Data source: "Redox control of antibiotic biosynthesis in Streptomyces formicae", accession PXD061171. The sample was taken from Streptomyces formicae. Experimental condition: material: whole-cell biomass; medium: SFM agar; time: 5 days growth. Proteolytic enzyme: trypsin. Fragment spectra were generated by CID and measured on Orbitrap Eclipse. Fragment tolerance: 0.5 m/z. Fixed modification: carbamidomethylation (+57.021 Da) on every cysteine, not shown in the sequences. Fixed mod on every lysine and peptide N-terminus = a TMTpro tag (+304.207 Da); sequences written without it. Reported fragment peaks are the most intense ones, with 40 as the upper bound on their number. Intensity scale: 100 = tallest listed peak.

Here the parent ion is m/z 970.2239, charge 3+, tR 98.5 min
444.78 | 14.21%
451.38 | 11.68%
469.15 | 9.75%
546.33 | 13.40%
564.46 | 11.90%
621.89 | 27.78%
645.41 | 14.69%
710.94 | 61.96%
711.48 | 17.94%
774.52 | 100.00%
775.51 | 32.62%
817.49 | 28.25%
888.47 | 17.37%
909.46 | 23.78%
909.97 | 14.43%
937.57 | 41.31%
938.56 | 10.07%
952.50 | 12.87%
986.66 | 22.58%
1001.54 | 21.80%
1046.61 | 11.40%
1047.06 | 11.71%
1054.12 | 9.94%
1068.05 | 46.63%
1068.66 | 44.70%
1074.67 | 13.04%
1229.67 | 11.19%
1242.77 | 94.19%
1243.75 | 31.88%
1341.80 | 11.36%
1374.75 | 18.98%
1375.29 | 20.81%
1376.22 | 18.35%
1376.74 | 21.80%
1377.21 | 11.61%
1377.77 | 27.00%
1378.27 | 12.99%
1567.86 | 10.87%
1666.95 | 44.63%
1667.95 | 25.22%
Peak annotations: 444.78 -> b7^2, 451.38 -> y1, 546.33 -> b3 or y2-18, 564.46 -> y2, 621.89 -> y8^2, 645.41 -> b4, 710.94 -> b12^2, 774.52 -> y4, 775.51 -> y4+i, 817.49 -> b6, 888.47 -> b7, 909.46 -> b16-18^2 or b16-17^2, 937.57 -> y5, 938.56 -> y5+i, 986.66 -> b17^2, 1001.54 -> b8, 1047.06 -> y16^2, 1068.05 -> b18^2, 1074.67 -> y6, 1229.67 -> b21^2, 1242.77 -> y8, 1243.75 -> y8+i, 1341.80 -> y9, 1567.86 -> b13, 1666.95 -> b14, 1667.95 -> b14+i
Proposed peptide: GLAVGDALGSQFFVPAHYPLLK (high)
PTMs: only the fixed ones; Formula: C126[13C]14H216N28[15N]4O34; Monoisotopic mass: 2907.6508 Da; Precursor error: -0.3 ppm; Backbone bonds with an ion: 12 of 21; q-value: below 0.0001; Source protein: N-formylglutamate deformylase (KY5_5940, A0A291QHC8); Location: 20-41; Protein's organism: Streptomyces formicae; Observed mass: 2907.650 Da; Residues the ladder does not order: G1-V4, G5-D6, G9-F12, P15-A16, P19-L20